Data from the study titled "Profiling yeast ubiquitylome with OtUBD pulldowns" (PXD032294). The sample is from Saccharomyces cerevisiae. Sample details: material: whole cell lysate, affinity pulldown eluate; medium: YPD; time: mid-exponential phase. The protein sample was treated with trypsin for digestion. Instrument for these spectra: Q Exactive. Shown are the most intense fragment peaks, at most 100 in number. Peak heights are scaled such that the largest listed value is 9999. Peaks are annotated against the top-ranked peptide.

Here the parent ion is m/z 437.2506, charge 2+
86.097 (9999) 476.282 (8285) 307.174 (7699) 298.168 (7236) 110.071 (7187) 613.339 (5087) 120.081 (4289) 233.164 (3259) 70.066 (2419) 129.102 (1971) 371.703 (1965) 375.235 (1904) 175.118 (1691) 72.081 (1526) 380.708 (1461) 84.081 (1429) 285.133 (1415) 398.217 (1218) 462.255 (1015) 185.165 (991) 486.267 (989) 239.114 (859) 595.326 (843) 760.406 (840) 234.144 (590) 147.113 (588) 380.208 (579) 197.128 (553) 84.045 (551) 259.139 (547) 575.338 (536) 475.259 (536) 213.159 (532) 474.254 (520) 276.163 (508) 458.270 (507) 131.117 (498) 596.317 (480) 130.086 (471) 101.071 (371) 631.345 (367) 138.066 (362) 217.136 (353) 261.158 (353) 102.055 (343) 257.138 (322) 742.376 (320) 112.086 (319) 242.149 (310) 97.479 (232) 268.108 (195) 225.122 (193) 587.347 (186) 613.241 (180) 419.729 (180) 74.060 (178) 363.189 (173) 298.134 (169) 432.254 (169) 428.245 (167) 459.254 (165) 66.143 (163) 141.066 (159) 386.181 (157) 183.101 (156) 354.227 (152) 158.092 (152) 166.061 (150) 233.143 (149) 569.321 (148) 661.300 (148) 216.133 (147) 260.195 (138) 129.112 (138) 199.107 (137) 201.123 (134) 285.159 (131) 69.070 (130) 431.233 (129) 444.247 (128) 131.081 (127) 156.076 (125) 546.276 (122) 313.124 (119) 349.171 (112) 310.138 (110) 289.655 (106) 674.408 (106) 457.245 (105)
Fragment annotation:
72.081	Imm-V
74.060	Imm-T
86.097	Imm-L/I
110.071	Imm-H
112.086	Imm-R-NH3
120.081	Imm-F
129.112	Imm-R
158.092	y1-NH3
175.118	y1
201.123	internal TV
233.164	a2
239.114	internal HT
257.138	internal FH-CO
259.139	y2-NH3
261.158	b2
276.163	y2
285.133	internal FH
298.168	y5-H2O++
307.174	y5++
371.703	y6-H2O++
375.235	y3
380.208	b3-H2O
380.708	y6++
386.181	internal FHT
398.217	b3
428.245	p-H2O++
458.270	y4-H2O
459.254	y4-NH3
476.282	y4
595.326	y5-H2O
596.317	y5-NH3
613.339	y5
760.406	y6
Rank 1: LFHTVTR
Match confidence: confident
PTMs: none; Elemental formula: C40H64N12O10; Explained intensity: 77%; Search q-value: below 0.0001; Taxon: Saccharomyces cerevisiae; Observed mass: 872.487 Da; Order taken from the database: none